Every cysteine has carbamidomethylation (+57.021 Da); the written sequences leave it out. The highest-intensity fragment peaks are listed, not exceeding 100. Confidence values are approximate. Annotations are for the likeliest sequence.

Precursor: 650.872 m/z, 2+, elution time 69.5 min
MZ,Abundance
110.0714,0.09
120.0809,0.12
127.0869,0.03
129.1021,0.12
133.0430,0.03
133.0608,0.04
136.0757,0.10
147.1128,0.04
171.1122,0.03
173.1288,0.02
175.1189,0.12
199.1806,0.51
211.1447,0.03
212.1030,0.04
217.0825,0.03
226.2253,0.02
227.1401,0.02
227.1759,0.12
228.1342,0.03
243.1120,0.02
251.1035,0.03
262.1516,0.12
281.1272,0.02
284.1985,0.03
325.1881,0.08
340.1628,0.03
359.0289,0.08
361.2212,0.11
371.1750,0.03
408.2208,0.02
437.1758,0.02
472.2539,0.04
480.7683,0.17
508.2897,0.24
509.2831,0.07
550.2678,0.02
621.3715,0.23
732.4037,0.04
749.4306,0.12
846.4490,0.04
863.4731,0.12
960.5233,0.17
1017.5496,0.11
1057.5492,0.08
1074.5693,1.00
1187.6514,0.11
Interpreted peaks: 175.1189 -> y1+ +R, 262.1516 -> y2+ +S, 361.2212 -> y3+ +V, 508.2897 -> y4+ +F, 621.3715 -> y5+ +L, 749.4306 -> y6+ +Q, 863.4731 -> y7+ +N, 960.5233 -> y8+ +P, 480.7683 -> y8++, 1017.5496 -> y9+ +G, 509.2831 -> y9++, 1074.5693 -> y10+ +G, 1187.6514 -> y11+ +L, 227.1759 -> b2+ +IL, 284.1985 -> b3+ +G, 732.4037 -> y6-NH3+, 846.4490 -> y7-NH3+, 472.2539 -> y8-NH3++, 1057.5492 -> y10-NH3+, 199.1806 -> a2+, 171.1122 -> internal-LG, 212.1030 -> internal-PN, 228.1342 -> internal-LGG, 325.1881 -> internal-LGGP, 340.1628 -> internal-PNQ, 120.0809 -> immonium F
Rank 1: ILGGPNQLFVSR, 0.99
Molecular formula: C59H97N17O16; Monoisotopic mass: 1299.7299 Da; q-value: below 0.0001; From protein: Pollen Ole e 1 allergen and extensin family protein (LOC101253793, A0A3Q7H2R4); Residues: 84-95; Neutral mass: 1299.729 Da

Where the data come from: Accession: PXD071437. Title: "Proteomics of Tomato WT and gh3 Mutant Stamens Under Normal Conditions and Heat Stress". Sampled organism(s): Solanum lycopersicum. Conditions of this sample: strain: Micro-Tom; material: stamens from 10 mm floral buds. The protease used was trypsin. Acquisition instrument: Q Exactive.